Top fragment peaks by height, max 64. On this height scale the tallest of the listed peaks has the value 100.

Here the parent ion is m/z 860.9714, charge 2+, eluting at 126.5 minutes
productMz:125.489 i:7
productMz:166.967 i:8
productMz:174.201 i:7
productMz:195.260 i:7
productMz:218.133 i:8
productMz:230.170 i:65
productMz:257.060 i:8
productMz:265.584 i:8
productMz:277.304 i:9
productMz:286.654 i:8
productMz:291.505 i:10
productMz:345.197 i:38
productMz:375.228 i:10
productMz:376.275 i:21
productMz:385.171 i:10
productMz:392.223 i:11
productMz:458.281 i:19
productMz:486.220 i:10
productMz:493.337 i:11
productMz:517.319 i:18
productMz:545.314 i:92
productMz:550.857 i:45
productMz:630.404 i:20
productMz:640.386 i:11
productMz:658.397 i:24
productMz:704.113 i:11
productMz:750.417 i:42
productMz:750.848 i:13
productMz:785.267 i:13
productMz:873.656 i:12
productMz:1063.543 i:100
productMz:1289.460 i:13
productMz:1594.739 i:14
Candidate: [+229.1629]-DLSIPTDASSEK[+229.1629]
ID confidence: 99%
Close rivals: none
PTMs: a TMT 6/10/11-plex tag on the N-terminus and a TMT 6/10/11-plex tag on K12
Chemical formula: C68[13C]8H127N15[15N]2O27
Intensity explained: 66%
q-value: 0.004
Source protein: Microtubule-associated protein 2 (MAP2, P11137)
Protein positions: 1003-1014
Taxon: Homo sapiens
Measured neutral mass: 1719.928 Da
Residues whose order the peaks leave open: P5-D7, A8-E11
Fragment annotation:
productMz:125.489 i:7 ion:unknown
productMz:166.967 i:8 ion:unknown
productMz:174.201 i:7 ion:unknown
productMz:195.260 i:7 ion:unknown
productMz:218.133 i:8 ion:unknown
productMz:230.170 i:65 ion:intact tag
productMz:257.060 i:8 ion:unknown
productMz:265.584 i:8 ion:unknown
productMz:277.304 i:9 ion:unknown
productMz:286.654 i:8 ion:unknown
productMz:291.505 i:10 ion:unknown
productMz:345.197 i:38 ion:b1
productMz:375.228 i:10 ion:unknown
productMz:376.275 i:21 ion:y1
productMz:385.171 i:10 ion:PTDA internal
productMz:392.223 i:11 ion:unknown
productMz:458.281 i:19 ion:b2
productMz:486.220 i:10 ion:unknown
productMz:493.337 i:11 ion:unknown
productMz:517.319 i:18 ion:a3
productMz:545.314 i:92 ion:b3
productMz:550.857 i:45 ion:unknown
productMz:630.404 i:20 ion:a4
productMz:640.386 i:11 ion:b4-H2O
productMz:658.397 i:24 ion:b4
productMz:704.113 i:11 ion:unknown
productMz:750.417 i:42 ion:y5
productMz:750.848 i:13 ion:unknown
productMz:785.267 i:13 ion:unknown
productMz:873.656 i:12 ion:unknown
productMz:1063.543 i:100 ion:y8
productMz:1289.460 i:13 ion:unknown
productMz:1594.739 i:14 ion:unknown

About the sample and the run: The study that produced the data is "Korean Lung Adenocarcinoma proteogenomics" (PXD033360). Organism: Homo sapiens. Sample conditions: material: lung tissue; clinical group: never-smoker lung adenocarcinoma without EGFR or ALK alteration; extract: tryptic peptides, high-pH reversed-phase fraction, global proteome; fraction: 6. Digestion protease: trypsin. Instrument: Q Exactive; fragmentation: HCD.